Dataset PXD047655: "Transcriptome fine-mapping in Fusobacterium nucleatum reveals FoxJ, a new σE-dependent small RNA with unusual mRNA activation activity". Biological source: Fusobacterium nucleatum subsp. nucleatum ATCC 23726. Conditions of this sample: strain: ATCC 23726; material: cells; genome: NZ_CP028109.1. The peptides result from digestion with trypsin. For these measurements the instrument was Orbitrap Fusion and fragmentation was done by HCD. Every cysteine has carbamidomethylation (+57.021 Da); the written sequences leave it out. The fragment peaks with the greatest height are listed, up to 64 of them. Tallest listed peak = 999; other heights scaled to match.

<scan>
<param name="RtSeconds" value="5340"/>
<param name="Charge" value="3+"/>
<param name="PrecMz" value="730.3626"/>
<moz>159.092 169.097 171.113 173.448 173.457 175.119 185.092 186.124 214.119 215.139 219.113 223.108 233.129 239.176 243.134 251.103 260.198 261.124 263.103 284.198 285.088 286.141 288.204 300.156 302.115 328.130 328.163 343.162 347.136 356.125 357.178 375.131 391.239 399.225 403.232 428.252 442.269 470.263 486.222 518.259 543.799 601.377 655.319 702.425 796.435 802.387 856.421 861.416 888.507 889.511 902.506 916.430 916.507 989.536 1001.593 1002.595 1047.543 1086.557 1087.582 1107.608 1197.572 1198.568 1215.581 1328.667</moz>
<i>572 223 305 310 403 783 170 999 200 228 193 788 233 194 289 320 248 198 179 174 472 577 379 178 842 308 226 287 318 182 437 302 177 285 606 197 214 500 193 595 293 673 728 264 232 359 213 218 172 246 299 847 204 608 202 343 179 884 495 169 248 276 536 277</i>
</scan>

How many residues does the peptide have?
18 residues.

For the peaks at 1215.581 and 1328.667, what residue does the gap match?
The two peaks differ by 113.086; this matches leucine or isoleucine (L/I), residue mass 113.084.

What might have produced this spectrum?
1. NVKFDEQLEGINFHDIDR: 0.99

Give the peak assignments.
175.119 y1+, 403.232 y3+, 518.259 y4+, 655.319 y5+, 328.163 y5++, 802.387 y6+, 916.430 y7+, 1215.581 y10+, 1328.667 y11+, 214.119 b2+, 861.416 b7+, 1197.572 y10-H2O+, 186.124 a2+, 300.156 int. LEG, 486.222 int. DEQL, 1198.568 y10-H2O+ isotope
Likely co-fragmented peptide: WDAPSAETPLMIK [z=2] - 260.198 y2+, 302.115 b2+, 391.239 y3+, 601.377 y5+, 702.425 y6+, 902.506 y8+, 989.536 y9+